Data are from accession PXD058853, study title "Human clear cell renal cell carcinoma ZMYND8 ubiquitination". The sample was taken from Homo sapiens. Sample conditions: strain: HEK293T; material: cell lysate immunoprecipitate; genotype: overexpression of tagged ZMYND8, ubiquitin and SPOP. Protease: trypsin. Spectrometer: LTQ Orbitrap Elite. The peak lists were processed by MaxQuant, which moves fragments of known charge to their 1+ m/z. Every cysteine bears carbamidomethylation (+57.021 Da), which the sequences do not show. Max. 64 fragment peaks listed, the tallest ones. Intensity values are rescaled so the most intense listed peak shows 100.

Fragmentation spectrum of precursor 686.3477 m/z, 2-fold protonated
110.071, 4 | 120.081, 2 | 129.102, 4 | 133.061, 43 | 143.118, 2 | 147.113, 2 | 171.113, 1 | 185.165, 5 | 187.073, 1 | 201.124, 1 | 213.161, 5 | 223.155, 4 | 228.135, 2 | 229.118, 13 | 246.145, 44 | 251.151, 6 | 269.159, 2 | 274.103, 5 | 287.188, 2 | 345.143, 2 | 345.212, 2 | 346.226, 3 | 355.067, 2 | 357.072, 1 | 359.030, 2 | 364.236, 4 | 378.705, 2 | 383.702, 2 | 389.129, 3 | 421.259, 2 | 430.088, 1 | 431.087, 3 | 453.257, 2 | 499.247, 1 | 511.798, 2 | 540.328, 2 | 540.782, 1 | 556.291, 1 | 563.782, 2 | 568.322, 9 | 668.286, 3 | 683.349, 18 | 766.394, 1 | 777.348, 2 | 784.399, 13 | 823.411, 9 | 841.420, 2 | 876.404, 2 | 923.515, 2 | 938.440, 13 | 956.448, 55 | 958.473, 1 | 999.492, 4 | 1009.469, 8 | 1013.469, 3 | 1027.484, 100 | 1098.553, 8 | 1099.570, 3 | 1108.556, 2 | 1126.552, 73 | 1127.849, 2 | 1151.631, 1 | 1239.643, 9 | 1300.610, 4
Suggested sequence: HILGFDTGDAVLN [secure]
Mods: none
Error: -1.6 ppm
Intensity explained: 90%
Bonds covered: 11 of 12
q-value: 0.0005
Protein: RNA transcription, translation and transport factor protein (RTRAF, Q9Y224)
Protein positions: 186-198
Species: Homo sapiens
Observed mass: 1370.681 Da
Order not fixed by the main ion series: H1-I2
Assignments:
110.071 → Imm-H
120.081 → Imm-F
133.061 → y1
143.118 → int. LG-CO
171.113 → int. LG
185.165 → int. VL-CO
187.073 → int. DA
213.161 → int. VL
223.155 → a2
228.135 → y2-H2O
229.118 → y2-NH3
246.145 → y2
251.151 → b2
274.103 → int. DTG
345.143 → int. TGDA
345.212 → y3
346.226 → b3-H2O
364.236 → b3
383.702 → b7-H2O(2+)
389.129 → int. DTGD
421.259 → b4
540.328 → a5
563.782 → b11(2+)
568.322 → b5
683.349 → b6
766.394 → b7-H2O
784.399 → b7
823.411 → b8-H2O
841.420 → b8
938.440 → b9-H2O
956.448 → b9
999.492 → a10
1009.469 → b10-H2O
1027.484 → b10
1098.553 → a11
1126.552 → b11
1239.643 → b12